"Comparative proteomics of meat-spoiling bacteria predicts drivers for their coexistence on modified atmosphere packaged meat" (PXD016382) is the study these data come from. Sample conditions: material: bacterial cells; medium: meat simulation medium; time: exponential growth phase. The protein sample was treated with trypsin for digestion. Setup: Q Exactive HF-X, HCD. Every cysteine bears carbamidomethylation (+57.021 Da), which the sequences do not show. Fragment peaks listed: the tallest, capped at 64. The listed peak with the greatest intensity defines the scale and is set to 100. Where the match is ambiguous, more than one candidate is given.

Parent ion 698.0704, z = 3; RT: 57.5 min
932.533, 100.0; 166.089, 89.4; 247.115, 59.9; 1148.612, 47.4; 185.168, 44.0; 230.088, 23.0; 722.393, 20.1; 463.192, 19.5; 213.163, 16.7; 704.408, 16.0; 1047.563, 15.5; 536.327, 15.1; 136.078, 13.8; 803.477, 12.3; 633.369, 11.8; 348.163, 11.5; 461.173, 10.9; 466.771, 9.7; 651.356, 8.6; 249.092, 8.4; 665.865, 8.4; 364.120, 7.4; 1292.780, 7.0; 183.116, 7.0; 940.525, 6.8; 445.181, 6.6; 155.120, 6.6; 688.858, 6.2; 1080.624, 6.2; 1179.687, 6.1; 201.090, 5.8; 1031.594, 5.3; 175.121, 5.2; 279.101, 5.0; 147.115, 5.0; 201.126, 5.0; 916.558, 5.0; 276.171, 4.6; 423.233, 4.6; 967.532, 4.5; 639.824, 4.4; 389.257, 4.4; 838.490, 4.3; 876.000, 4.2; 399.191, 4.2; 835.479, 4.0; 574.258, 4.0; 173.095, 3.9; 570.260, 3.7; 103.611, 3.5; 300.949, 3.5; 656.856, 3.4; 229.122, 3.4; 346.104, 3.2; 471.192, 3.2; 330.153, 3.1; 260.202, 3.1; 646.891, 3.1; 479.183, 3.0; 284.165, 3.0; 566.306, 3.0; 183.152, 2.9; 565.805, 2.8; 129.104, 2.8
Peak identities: 147.115 = y(1) | 260.202 = y(2) | 838.490 = y(7) | 967.532 = y(8) | 1080.624 = y(9) | 1179.687 = y(10) | 1292.780 = y(11) | 646.891 = y(11)^2+ | 876.000 = y(16)^2+ | 940.525 = y(17)^2+ | 213.163 = b(2) | 129.104 = y(1)-18 | 185.168 = a(2)
Sequence: LVESGNTVLVIEHNLDVIK
Estimated probability: 0.90
PTMs: none
Elemental formula: C93H158N24O30
Theoretical neutral mass: 2091.1576 Da
Error: +15.2 ppm
Share of listed intensity explained: 15%
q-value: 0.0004
From protein: UvrABC system protein A (uvrA, A0A2R7ZYT8)
Neutral mass: 2091.189 Da
Probably co-isolated: VM(+15.99)TDPIADFLTR, 2+, precursor 697.86. Ions: 175.121 = y(1) | 247.115 = b(2) | 276.171 = y(2) | 348.163 = b(3) | 389.257 = y(3) | 463.192 = b(4) | 536.327 = y(4) | 651.356 = y(5) | 722.393 = y(6) | 835.479 = y(7) | 932.533 = y(8) | 1047.563 = y(9) | 1148.612 = y(10)